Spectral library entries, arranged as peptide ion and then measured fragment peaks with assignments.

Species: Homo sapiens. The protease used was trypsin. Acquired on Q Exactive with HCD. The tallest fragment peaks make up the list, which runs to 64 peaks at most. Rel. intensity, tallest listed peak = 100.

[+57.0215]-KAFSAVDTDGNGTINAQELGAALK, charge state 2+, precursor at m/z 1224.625
101.071 / 9.1 "imm Q"
102.056 / 7.1 "imm E"
110.071 / 7.4
120.081 / 32.1 "imm F"
126.055 / 12.1
129.102 / 40.3 "y1-H2O"
130.086 / 14.2 "y1-NH3"
138.055 / 49.2
141.102 / 70.1
143.118 / 8.3
147.113 / 37.2 "y1"
155.118 / 11.1
168.066 / 8.3
175.119 / 13.4
186.077 / 7.1
186.124 / 100.0 "b1"
200.104 / 9.1 "internal AQ"
201.124 / 7.9
204.086 / 37.2
226.479 / 7.6
228.135 / 8.3 "internal IN"
231.149 / 24.2
239.151 / 10.5 "b2-H2O"
240.134 / 24.7 "b2-NH3"
244.093 / 8.0
257.160 / 11.1 "b2"
260.196 / 37.6 "y2"
313.188 / 14.3 "internal LGAA"
331.235 / 50.1 "y3"
372.118 / 8.4
377.178 / 8.7 "internal AFSA"
402.270 / 27.6 "y4"
404.231 / 14.1 "b3"
405.213 / 13.2 "internal FSAV"
424.145 / 23.2
459.293 / 78.3 "y5"
491.256 / 12.5 "b4"
495.187 / 11.1
562.295 / 12.8 "b5"
572.378 / 46.9 "y6"
650.857 / 8.5
661.371 / 55.3 "b6"
701.419 / 29.6 "y7"
776.394 / 58.0 "b7"
829.471 / 14.3 "y8"
877.446 / 10.3 "b8"
900.509 / 23.8 "y9"
992.472 / 47.3 "b9"
1014.552 / 41.8 "y10"
1051.474 / 24.2
1127.641 / 9.8 "y11"
1216.622 / 11.8
1285.704 / 21.9 "y13"
1434.666 / 13.3 "b14"
1441.654 / 57.3
1442.637 / 29.5
1456.783 / 48.9 "y15"
1457.758 / 30.1
1571.775 / 11.8 "y16"
1672.828 / 33.5 "y17"
1673.862 / 20.8
1787.836 / 38.8
1788.871 / 27.0
2192.044 / 11.3 "y22"
Certainty: 90%

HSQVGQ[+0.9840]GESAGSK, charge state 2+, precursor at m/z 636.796
101.071 / 2.4 "imm Q"
102.055 / 2.7 "imm E"
110.071 / 100.0 "imm H"
113.071 / 2.0
115.087 / 2.5
129.102 / 15.3 "y1-H2O"
130.086 / 5.6 "y1-NH3"
136.076 / 2.2
138.066 / 4.2
145.061 / 2.1 "internal GS"
147.113 / 11.7 "y1"
148.061 / 1.1
152.082 / 3.9
156.077 / 5.2
159.077 / 2.0 "internal SA"
167.093 / 9.3
171.077 / 1.0
175.119 / 4.7
179.093 / 2.9
180.077 / 3.4
187.071 / 3.7 "internal GQ[+0.9840]"
195.089 / 4.1
197.104 / 6.6 "a2"
207.088 / 3.3 "b2-H2O"
213.099 / 1.1
216.099 / 6.8 "internal SQ"
216.134 / 3.4 "y2-H2O"
225.098 / 41.3 "b2"
234.145 / 7.7 "y2"
244.165 / 3.2
256.093 / 1.2
288.109 / 1.1
291.167 / 9.3 "y3"
305.136 / 7.4
322.186 / 1.2
335.148 / 4.1 "b3-H2O"
353.158 / 8.7 "b3"
362.204 / 4.2 "y4"
424.230 / 2.1 "a4"
449.236 / 8.0 "y5"
452.226 / 6.7 "b4"
578.274 / 1.0 "y6"
592.255 / 2.9
619.276 / 4.1
627.790 / 16.8 "precursor-H2O++"
764.339 / 2.5 "y8"
821.365 / 14.4 "y9"
824.358 / 3.1 "b8"
920.436 / 8.8 "y10"
964.414 / 1.2 "b10-H2O"
1030.482 / 2.0 "y11-H2O"
1031.463 / 6.0 "y11-NH3"
1048.492 / 7.7 "y11"
1126.484 / 1.0 "b12"
1135.523 / 13.9 "y12"
1145.494 / 2.5
Certainty: 95%